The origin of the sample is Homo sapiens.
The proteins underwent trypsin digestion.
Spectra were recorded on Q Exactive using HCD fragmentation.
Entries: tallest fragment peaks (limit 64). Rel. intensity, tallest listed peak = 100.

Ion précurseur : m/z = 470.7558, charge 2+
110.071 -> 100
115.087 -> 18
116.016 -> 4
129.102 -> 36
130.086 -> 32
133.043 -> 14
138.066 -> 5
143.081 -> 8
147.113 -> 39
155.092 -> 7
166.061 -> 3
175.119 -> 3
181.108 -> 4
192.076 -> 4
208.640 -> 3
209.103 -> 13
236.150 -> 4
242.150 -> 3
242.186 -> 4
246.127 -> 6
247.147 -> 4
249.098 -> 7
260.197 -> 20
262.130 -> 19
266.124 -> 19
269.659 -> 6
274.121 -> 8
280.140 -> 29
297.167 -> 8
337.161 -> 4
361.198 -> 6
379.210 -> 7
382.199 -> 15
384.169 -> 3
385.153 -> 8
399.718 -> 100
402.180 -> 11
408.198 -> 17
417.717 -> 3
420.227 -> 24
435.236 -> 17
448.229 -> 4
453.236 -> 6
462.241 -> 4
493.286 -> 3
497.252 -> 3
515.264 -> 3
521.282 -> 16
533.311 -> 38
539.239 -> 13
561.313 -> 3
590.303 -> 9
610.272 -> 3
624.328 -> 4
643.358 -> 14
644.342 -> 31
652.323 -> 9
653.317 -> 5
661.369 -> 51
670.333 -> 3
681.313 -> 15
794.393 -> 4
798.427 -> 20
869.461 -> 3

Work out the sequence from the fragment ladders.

Precursor m/z = 470.7558, charge = 2+, neutral mass = 939.497 Da.

With water plus a proton (19.018) as the starting point, the y ladder from the C-terminus reads:
y1 147.113: +128.095 = K
y2 260.197: +113.084 = L/I
y3 420.227: +160.030 = C(+57.02)
y4 533.311: +113.084 = L/I
y5 661.369: +128.058 = Q
y6 798.427: +137.058 = H
y7 869.461: +71.034 = A
From the end of the y ladder to the whole peptide (MH+): 71.04 = A

Stepping through the b ions from the N-terminus, beginning from a proton (1.007):
b2 143.081: +142.074 = a gap consistent with A + A
b3 280.140: +137.059 = H
b4 408.198: +128.058 = Q
b5 521.282: +113.084 = L/I
b6 681.313: +160.031 = C(+57.02)
b7 794.393: +113.080 = L/I
Going from the last b ion to the whole peptide (MH+ minus water): 128.10 = K

AAHQLC[+57.0215]LK matches; calculated mass 939.496 Da. These steps cannot tell L from I.

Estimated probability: 99%
What each peak is: 110.071: imm(H) | 115.087: a2 | 129.102: y1-18 | 130.086: y1-17 | 133.043: imm(C(cam)) | 143.081: b2 | 147.113: y1 | 181.108: int AH-28 | 209.103: int AH | 242.150: int QL | 242.186: y2-18 | 246.127: int LC[+57.0215]-28 | 260.197: y2 | 262.130: b3-18 | 266.124: int HQ | 274.121: int LC[+57.0215] | 280.140: b3 | 337.161: int AHQ | 379.210: int HQL | 399.718: y6^2 | 402.180: int QLC[+57.0215] | 408.198: b4 | 420.227: y3 | 435.236: y7^2 | 462.241: precursor-17^2 | 493.286: a5 | 515.264: int QLC[+57.0215]L | 521.282: b5 | 533.311: y4 | 539.239: int HQLC[+57.0215] | 644.342: y5-17 | 653.317: a6 | 661.369: y5 | 681.313: b6 | 794.393: b7 | 798.427: y6 | 869.461: y7